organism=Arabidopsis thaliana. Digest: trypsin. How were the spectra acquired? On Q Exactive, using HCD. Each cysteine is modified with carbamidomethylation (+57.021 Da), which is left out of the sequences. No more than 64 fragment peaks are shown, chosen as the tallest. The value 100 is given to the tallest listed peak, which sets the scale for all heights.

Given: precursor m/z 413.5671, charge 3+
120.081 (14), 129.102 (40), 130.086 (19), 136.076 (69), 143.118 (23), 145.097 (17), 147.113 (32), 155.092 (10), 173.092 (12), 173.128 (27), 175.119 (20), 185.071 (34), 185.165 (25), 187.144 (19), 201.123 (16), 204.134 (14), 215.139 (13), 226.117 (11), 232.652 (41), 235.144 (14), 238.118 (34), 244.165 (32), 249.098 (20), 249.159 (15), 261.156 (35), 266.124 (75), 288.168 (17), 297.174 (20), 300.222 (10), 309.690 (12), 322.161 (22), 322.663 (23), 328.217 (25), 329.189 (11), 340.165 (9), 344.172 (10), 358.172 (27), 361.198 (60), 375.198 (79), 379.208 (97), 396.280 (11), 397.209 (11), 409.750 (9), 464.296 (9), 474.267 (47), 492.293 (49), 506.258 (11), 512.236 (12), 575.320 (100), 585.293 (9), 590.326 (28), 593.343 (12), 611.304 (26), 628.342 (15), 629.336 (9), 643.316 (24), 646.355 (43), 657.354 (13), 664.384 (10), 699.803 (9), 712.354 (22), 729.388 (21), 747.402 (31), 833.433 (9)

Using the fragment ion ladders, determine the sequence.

The precursor, m/z 413.5671 with charge state 3+, has neutral mass 1237.679 Da.

The y ions, taken from the C-terminus, build up from water plus a proton (19.018):
y1 147.113: +128.095 = K
y2 204.134: +57.021 = G
y3 261.156: +57.022 = G
y4 375.198: +114.042 = N
y5 474.267: +99.069 = V
y6 575.320: +101.053 = T
y7 646.355: +71.035 = A
y8 747.402: +101.047 = T
Last y ion to whole peptide (MH+): 491.28 = a stretch of undetermined residues

For the b series, read from the N-terminus and start from a proton (1.007):
b2 266.124: +265.117 = a gap consistent with H + Q
b3 379.208: +113.084 = L/I
b4 492.293: +113.085 = L/I
b5 593.343: +101.050 = T
b6 664.384: +71.041 = A

Sequence with mass gaps: [265.117]LLTATVNGGK. I and L are not distinguished.

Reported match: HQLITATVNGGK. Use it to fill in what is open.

265.117: HQ, 265.117 by calculation
The peptide's calculated mass is 1237.678 Da.

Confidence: near certain
Ions assigned: 129.102: y1-H2O, 130.086: y1-NH3, 145.097: internal-TA-CO, 147.113: y1, 173.092: internal-TA, 173.128: internal-TV-CO, 187.144: internal-IT-CO, 201.123: internal-TV, 204.134: y2, 215.139: internal-IT, 249.098: b2-NH3, 261.156: y3, 266.124: b2, 288.168: b5-H2O²⁺, 297.174: b5²⁺, 358.172: y4-NH3, 361.198: b3-H2O, 375.198: y4, 379.208: b3, 464.296: a4, 474.267: y5, 492.293: b4, 575.320: y6, 593.343: b5, 628.342: y7-H2O, 646.355: y7, 664.384: b6, 729.388: y8-H2O, 747.402: y8